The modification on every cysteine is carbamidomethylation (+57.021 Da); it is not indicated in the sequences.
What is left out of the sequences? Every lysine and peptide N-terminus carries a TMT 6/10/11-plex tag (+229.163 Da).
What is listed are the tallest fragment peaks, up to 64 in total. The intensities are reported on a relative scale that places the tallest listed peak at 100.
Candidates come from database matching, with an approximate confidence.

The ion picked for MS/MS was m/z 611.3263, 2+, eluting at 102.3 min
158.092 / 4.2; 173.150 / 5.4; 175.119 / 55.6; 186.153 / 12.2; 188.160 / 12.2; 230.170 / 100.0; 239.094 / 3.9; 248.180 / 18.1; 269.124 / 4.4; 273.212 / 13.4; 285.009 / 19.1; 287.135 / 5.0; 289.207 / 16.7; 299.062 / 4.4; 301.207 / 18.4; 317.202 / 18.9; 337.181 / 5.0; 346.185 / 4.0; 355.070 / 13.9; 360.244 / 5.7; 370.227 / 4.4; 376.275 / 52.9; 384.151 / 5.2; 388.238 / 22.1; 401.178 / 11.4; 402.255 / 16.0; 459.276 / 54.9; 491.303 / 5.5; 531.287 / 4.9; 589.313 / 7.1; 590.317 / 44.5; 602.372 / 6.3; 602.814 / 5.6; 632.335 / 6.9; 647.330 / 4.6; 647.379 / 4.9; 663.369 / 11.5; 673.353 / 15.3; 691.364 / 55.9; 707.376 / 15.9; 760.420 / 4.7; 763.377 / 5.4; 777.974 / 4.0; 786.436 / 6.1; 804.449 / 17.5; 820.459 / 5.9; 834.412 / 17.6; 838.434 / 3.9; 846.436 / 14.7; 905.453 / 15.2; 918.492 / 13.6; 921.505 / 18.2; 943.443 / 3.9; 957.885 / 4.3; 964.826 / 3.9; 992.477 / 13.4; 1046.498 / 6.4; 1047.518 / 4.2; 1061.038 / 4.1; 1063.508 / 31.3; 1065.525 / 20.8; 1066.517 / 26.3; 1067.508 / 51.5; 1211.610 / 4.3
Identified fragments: y1 (175.119) | y4 (531.287) | y5 (632.335) | y6 (763.377) | y7 (834.412) | y8 (905.453) | b1 (317.202) | b2 (388.238) | b3 (459.276) | b4 (590.317) | b5 (691.364) | b6 (804.449) | b7 (918.492) | y1-NH3 (158.092) | y2-NH3 (287.135) | y3-NH3 (401.178) | b2-H2O (370.227) | b5-H2O (673.353) | b6-H2O (786.436) | a1 (289.207) | a2 (360.244) | a5 (663.369) | p-NH3++ (602.814) | whole tag (230.170)
Peptide call: SAAMTLNER, very high, 99%
Modifications: only the fixed ones
Elemental formula: C47[13C]4H89N14[15N]O17S
Theoretical neutral mass: 1220.6386 Da
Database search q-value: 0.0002
Protein match: Bcl-2-associated transcription factor 1 (BCLAF1, Q9NYF8)
Taxon: Homo sapiens
Apparently also in the isolation window: ATLSEDK, charge 2, m/z 611.36; its peaks: y1 (376.275) | b2 (402.255) | y2 (491.303) | b4 (602.372) | y4 (707.376) | y5 (820.459) | b6 (846.436) | y6 (921.505)

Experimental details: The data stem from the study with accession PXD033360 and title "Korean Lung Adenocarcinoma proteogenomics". The sample material stems from Homo sapiens. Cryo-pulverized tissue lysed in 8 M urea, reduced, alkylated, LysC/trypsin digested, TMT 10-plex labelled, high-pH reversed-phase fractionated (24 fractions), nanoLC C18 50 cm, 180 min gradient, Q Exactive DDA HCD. Peptides were produced with trypsin as the protease. The measurements used Q Exactive as the mass spectrometer and HCD for fragmentation.